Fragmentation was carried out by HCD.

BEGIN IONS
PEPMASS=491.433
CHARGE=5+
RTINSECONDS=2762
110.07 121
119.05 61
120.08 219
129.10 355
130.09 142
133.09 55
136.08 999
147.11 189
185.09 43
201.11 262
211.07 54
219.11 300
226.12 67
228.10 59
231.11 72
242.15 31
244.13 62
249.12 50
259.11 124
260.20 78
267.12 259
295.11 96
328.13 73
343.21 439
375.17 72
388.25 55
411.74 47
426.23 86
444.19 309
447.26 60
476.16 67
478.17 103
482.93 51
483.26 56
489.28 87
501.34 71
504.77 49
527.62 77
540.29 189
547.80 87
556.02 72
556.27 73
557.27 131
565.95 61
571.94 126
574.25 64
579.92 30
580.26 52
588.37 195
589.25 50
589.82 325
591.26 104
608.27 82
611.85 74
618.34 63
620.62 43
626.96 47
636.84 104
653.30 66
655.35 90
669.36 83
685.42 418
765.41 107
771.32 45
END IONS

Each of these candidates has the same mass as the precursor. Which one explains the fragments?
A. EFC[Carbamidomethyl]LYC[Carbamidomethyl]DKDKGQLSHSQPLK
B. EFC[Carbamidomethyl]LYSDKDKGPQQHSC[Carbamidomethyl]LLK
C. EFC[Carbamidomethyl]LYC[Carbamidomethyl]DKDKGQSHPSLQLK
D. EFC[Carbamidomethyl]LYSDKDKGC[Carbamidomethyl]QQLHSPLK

C, i.e. EFC[Carbamidomethyl]LYC[Carbamidomethyl]DKDKGQSHPSLQLK. Matching the b and y ions to the spectrum gives 7 for A, 2 for B, 13 for C and 3 for D.

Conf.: 0.90
Fragment ions: imm. H (110.07), imm. F (120.08), y1-H2O (129.10), y1-NH3 (130.09), imm. Y (136.08), y1 (147.11), internal PS (185.09), internal LQ (242.15), internal DK (244.13), a2 (249.12), b2-H2O (259.11), y2 (260.20), y6^2+ (343.21), y3 (388.25), y7^2+ (411.74), internal PSLQ (426.23), y13^3+ (489.28), y4 (501.34), y14^3+ (527.62), y10^2+ (547.80), y5 (588.37), y11^2+ (611.85), y12^2+ (669.36), y6 (685.42)